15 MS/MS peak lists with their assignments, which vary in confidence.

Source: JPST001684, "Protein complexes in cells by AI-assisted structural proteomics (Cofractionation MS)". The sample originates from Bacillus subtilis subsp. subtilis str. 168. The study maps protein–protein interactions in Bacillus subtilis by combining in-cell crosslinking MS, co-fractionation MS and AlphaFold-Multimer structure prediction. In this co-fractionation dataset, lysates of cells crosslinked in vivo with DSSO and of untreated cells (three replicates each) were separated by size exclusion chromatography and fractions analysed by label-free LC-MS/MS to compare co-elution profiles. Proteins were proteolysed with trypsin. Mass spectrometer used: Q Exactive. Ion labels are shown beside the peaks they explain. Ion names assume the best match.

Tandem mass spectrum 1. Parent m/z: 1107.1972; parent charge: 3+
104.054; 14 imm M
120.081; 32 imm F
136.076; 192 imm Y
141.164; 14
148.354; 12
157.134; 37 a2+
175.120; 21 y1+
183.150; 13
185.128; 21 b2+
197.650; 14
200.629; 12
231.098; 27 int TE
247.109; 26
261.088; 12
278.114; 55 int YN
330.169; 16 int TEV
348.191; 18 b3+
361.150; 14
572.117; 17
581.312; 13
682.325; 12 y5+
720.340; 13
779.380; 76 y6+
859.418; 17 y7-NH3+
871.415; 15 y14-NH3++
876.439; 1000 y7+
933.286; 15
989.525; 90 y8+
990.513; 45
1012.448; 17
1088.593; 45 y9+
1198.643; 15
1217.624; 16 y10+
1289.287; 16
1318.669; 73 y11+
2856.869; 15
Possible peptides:
* ALYNFMLDLHVDEYNYTEVIPPYMVNR (90%)
Theoretical neutral mass: 3318.5730 Da
Share of listed intensity explained: 86%
Bonds covered: 10 of 26
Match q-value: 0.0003
Source protein: Serine--tRNA ligase (serS, P37464)
Location: 176-202
Taxon: Bacillus subtilis

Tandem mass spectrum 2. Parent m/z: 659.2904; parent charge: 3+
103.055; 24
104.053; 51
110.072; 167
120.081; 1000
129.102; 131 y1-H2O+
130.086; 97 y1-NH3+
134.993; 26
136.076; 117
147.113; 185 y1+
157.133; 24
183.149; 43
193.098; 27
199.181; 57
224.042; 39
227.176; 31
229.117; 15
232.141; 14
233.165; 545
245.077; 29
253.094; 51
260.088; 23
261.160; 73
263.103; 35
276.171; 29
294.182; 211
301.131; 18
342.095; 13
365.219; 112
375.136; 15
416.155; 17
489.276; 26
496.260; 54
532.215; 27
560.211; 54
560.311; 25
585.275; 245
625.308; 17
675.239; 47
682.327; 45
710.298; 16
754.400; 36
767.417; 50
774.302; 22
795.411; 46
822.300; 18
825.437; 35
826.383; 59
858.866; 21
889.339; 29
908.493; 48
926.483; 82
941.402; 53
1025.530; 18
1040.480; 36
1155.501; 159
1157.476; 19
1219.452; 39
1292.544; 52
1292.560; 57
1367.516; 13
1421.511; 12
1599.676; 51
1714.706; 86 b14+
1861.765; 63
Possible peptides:
* KEDQKNEQNQEDNNDK (60%)

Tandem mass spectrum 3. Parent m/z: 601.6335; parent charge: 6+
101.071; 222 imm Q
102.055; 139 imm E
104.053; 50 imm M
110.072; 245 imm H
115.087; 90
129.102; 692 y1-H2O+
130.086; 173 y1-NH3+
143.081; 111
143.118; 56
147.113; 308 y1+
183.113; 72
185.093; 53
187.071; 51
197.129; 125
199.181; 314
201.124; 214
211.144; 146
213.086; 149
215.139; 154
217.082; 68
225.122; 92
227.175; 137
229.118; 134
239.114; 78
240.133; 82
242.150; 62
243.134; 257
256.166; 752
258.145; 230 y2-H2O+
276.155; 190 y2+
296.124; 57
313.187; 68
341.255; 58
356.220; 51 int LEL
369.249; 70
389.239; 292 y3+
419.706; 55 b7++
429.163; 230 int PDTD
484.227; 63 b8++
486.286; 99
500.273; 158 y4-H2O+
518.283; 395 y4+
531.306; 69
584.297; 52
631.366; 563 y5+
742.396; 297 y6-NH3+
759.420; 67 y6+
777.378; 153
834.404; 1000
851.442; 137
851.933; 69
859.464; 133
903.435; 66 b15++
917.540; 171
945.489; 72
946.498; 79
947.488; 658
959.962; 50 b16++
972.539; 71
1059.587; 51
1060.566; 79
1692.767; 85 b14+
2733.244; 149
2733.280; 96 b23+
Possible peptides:
* KLNESHEELQMTHDLLKEEPDTDLQLELEK (90%)
Theoretical neutral mass: 3603.7614 Da
Share of listed intensity explained: 42%
Bonds covered: 12 of 29
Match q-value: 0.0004
Source protein: Peptide chain release factor 2 (prfB, P28367)
Location: 71-100
Taxon: Bacillus subtilis

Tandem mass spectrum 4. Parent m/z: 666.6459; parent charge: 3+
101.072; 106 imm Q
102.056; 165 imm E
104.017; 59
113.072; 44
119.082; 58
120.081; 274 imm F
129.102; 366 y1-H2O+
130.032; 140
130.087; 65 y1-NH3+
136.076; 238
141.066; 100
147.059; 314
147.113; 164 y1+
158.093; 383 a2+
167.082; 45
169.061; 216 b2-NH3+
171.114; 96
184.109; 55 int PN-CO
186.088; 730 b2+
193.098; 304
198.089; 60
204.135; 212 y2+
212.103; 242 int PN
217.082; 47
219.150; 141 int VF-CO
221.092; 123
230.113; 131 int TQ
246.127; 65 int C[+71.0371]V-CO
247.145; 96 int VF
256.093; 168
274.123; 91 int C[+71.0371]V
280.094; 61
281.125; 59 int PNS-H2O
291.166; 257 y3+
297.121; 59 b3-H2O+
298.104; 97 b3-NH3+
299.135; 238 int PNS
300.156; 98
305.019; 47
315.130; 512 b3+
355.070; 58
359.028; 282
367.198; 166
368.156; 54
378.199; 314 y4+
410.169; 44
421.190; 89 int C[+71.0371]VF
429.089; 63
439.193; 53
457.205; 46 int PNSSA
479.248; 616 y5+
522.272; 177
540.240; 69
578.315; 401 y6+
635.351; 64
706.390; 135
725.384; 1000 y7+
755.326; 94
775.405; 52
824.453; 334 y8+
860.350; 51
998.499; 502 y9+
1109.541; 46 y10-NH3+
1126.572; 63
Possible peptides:
* NAEPNSSATQC[+71.0371]VFVTSSGK (90%)
Source protein: Uncharacterized protein YlaL (ylaL, O07636)
Location: 92-110
Taxon: Bacillus subtilis

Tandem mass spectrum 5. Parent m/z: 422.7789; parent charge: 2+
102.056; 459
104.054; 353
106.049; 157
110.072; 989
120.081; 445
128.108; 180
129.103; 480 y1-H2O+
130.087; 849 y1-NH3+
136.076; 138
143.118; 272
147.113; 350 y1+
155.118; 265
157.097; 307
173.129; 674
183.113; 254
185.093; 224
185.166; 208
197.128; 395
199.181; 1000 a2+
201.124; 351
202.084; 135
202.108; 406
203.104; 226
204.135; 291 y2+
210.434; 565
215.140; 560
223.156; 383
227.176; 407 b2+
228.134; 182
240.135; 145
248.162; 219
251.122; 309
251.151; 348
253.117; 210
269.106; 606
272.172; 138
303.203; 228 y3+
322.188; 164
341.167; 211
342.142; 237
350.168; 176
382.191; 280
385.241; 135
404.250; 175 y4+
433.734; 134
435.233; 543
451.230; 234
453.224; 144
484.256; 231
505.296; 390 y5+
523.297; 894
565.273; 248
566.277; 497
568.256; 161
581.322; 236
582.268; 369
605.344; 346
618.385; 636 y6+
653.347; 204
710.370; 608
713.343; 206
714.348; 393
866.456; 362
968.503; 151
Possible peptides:
* LLITTVGK (95%)
Theoretical neutral mass: 843.5430 Da
Share of listed intensity explained: 22%
Bonds covered: 6 of 7
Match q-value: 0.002
Source protein: DNA-directed RNA polymerase subunit beta' (rpoC, P37871)
Location: 557-564
Taxon: Bacillus subtilis

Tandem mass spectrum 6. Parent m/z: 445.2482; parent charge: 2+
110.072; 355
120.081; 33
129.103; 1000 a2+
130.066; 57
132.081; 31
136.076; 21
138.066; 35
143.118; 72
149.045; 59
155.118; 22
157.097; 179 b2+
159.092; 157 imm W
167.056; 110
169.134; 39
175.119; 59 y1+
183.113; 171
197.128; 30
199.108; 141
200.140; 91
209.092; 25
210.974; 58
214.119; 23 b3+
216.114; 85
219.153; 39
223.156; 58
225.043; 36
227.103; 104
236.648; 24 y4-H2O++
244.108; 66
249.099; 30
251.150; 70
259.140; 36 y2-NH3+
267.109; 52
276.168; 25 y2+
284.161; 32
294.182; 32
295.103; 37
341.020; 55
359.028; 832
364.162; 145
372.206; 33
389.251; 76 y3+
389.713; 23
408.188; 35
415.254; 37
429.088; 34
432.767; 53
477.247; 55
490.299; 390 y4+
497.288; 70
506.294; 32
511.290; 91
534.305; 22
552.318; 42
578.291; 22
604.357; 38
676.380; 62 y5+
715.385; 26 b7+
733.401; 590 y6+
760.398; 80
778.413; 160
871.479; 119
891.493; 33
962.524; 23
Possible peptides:
* GVGWTLTR (90%)
Theoretical neutral mass: 888.4818 Da
Share of listed intensity explained: 40%
Bonds covered: 6 of 7
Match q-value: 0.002
Source protein: Putative ribosomal RNA large subunit methyltransferase YwbD (ywbD, P39587)
Location: 61-68
Taxon: Bacillus subtilis

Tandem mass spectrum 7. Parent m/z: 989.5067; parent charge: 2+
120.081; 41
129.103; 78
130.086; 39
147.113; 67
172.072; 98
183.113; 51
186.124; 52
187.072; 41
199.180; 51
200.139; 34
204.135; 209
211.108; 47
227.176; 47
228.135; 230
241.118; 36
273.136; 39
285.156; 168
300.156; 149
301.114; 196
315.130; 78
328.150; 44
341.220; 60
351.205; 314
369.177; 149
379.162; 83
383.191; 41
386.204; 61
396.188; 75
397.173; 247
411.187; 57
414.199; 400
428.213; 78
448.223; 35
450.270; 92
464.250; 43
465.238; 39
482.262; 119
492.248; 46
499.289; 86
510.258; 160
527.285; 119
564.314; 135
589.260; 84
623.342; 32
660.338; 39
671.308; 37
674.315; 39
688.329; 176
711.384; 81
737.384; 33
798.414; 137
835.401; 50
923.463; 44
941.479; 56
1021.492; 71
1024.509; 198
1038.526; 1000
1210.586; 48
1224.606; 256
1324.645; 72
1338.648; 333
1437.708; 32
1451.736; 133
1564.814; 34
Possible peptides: no peptide assigned

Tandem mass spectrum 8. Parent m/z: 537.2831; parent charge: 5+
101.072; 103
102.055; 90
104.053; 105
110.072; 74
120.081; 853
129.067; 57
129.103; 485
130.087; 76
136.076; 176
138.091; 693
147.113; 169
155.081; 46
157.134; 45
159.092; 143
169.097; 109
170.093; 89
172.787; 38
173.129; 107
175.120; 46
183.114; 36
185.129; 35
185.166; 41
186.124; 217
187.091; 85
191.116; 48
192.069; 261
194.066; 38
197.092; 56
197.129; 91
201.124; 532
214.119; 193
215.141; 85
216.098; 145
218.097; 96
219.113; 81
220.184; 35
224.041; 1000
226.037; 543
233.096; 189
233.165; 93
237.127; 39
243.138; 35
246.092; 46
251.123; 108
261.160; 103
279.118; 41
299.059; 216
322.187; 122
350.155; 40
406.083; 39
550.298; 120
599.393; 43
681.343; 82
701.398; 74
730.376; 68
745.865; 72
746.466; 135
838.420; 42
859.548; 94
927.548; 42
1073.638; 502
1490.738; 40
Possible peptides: no confident match

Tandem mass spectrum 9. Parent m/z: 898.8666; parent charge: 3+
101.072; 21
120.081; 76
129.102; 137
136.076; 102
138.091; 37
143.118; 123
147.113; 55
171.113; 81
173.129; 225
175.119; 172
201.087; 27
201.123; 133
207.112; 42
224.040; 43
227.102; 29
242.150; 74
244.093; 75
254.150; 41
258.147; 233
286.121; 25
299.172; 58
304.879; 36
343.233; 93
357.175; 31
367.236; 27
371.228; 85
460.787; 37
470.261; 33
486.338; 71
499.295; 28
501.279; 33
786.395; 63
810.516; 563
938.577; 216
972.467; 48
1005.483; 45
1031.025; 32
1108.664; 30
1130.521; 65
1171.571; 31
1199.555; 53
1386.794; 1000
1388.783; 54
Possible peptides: not identified

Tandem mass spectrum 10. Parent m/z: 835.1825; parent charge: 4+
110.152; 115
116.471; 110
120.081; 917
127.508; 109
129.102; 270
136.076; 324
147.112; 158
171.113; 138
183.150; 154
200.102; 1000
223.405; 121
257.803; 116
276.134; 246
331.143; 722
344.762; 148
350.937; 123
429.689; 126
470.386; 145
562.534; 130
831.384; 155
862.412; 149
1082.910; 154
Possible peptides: none found

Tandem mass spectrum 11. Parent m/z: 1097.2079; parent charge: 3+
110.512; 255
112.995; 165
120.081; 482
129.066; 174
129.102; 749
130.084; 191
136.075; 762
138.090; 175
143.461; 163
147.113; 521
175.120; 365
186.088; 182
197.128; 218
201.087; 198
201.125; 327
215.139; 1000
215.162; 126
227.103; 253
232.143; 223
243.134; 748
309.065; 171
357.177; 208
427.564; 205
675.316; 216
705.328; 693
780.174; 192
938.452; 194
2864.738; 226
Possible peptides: no confident match

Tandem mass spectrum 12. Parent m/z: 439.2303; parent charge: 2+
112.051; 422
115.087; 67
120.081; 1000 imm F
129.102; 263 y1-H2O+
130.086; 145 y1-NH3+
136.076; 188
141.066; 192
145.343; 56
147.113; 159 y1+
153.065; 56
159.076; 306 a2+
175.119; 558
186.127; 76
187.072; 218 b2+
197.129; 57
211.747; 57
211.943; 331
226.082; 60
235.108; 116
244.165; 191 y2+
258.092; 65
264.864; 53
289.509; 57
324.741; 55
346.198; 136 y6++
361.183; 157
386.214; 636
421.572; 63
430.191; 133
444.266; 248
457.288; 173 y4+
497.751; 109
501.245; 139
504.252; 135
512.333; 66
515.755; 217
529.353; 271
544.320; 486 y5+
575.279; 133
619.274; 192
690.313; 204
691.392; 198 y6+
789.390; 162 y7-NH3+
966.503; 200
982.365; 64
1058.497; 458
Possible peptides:
* ADFSGRPK (85%)
Theoretical neutral mass: 876.4454 Da
Share of listed intensity explained: 37%
Bonds covered: 5 of 7
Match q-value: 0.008
Source protein: GTP pyrophosphokinase (relA, O54408)
Location: 236-243
Taxon: Bacillus subtilis

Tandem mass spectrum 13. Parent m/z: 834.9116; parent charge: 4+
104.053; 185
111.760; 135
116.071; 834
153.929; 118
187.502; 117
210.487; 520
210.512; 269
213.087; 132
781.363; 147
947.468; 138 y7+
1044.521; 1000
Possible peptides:
* LFQHIDSKPSRHFIPNGNADDLEAEC[+71.0371]RR (60%)

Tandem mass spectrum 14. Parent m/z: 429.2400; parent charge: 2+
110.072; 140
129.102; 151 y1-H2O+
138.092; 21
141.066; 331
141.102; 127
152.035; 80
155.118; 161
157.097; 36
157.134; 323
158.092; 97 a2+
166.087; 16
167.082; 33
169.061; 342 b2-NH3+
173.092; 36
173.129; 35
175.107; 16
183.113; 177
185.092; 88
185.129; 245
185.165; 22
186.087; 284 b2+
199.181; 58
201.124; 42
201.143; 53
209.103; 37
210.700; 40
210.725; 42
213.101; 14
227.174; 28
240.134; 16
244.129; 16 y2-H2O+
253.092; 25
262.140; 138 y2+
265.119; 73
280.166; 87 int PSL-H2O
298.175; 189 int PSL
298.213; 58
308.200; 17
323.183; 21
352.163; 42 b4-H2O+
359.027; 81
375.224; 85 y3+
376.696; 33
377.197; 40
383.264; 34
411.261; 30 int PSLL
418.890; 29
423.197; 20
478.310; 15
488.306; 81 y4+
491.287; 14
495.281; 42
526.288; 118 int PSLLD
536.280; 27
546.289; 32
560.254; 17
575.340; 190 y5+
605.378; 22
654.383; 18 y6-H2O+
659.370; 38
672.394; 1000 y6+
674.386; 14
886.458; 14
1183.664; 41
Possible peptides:
* ANPSLLDK (95%)
Theoretical neutral mass: 856.4654 Da
Share of listed intensity explained: 50%
Bonds covered: 5 of 7
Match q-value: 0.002
Source protein: Ribosome-recycling factor (frr, P81101)
Location: 32-39
Taxon: Bacillus subtilis

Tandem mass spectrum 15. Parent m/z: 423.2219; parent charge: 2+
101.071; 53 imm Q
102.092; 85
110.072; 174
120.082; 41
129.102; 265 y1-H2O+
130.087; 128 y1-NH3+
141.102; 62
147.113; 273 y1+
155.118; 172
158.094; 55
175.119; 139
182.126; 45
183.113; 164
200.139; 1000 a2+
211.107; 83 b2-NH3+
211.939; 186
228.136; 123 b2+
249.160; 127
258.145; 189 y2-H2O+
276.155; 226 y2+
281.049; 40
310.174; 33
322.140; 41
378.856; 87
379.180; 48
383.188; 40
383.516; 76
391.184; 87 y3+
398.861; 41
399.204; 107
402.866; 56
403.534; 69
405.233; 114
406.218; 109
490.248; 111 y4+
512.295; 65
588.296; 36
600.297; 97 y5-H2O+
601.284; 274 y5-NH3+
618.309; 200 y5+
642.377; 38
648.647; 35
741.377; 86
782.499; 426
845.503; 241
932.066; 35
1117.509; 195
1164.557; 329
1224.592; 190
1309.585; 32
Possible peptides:
* NIQVDEK (90%)
Theoretical neutral mass: 844.4290 Da
Share of listed intensity explained: 45%
Bonds covered: 5 of 6
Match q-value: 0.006
Source protein: Signal recognition particle protein (ffh, P37105)
Location: 365-371
Taxon: Bacillus subtilis